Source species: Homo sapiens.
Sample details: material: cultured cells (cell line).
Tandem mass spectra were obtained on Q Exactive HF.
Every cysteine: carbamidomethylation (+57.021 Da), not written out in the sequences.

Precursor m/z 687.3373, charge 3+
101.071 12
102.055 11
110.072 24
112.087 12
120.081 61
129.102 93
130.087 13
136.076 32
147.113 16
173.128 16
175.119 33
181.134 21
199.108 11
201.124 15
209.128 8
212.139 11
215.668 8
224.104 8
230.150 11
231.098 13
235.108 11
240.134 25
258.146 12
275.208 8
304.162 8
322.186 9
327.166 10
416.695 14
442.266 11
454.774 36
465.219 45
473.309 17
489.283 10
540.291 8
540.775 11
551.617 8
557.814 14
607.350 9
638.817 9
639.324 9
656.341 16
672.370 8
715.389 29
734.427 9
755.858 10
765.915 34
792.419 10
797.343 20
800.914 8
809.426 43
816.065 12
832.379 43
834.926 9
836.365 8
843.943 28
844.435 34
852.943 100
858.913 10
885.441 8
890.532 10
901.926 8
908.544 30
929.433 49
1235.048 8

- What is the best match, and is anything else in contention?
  {"GSISSTSEVHS[Phospho]PPNVGLRR": "99%"}

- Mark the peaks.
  {"102.055": "E immonium", "110.072": "H immonium", "112.087": "R-NH3 immonium", "175.119": "y_1+", "230.150": "a_3+", "240.134": "b_3-H2O+", "258.146": "b_3+", "327.166": "b_4-H2O+", "454.774": "y_8++", "489.283": "y_9-H3PO4++", "557.814": "y_10-H3PO4++", "607.350": "y_11-H3PO4++", "639.324": "y_17+++", "656.341": "y_11++", "715.389": "y_13-H3PO4++", "755.858": "y_13-NH3++", "765.915": "y_14-H3PO4++", "809.426": "y_15-H3PO4++", "852.943": "y_16-H3PO4++", "901.926": "y_16++", "908.544": "y_8+"}